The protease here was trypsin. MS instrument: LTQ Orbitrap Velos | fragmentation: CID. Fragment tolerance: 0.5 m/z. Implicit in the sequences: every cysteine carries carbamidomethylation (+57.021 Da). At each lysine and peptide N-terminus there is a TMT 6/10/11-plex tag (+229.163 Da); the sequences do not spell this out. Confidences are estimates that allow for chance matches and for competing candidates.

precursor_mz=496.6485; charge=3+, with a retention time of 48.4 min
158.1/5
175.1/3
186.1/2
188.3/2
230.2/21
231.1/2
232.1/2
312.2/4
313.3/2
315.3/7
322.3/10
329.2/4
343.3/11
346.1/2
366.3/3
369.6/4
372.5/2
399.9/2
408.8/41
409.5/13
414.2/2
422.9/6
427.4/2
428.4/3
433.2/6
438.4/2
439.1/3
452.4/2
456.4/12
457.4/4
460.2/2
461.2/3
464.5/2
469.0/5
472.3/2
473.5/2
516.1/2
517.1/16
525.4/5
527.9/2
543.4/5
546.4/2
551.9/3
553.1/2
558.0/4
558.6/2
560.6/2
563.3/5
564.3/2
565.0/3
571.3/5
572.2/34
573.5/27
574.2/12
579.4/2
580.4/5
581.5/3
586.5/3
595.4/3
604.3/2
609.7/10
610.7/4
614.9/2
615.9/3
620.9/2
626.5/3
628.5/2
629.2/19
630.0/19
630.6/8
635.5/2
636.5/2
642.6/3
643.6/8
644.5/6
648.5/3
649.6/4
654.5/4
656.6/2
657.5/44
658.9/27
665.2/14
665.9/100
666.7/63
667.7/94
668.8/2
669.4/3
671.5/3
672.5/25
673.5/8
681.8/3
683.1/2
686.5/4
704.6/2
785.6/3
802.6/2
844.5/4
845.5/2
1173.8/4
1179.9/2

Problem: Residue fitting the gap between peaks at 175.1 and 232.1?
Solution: The match is glycine (G): gap 57.0, residue mass 57.0.

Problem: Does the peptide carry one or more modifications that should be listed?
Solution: None.

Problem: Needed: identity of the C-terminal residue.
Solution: Arginine, written R.

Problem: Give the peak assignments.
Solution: 175.1 y1 | 232.1 y2 | 315.3 a1 | 343.3 b1 | 408.8 y5 2+ | 428.4 a2 | 438.4 b2-H2O | 456.4 b2 | 457.4 b2 isotope | 517.1 y7 2+ | 525.4 b3-H2O | 543.4 b3 | 572.2 b6 2+ | 573.5 y8 2+ | 629.2 b7 2+ | 657.5 b8 2+ | 672.5 b4 | 673.5 b4 isotope | 785.6 b5

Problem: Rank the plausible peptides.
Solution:
1. LISELKNGR (confident, 99%)

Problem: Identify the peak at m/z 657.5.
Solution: You are looking at b8 2+ at m/z 657.5, which corresponds to the first 8 residues (LISELKNG), charge 2+.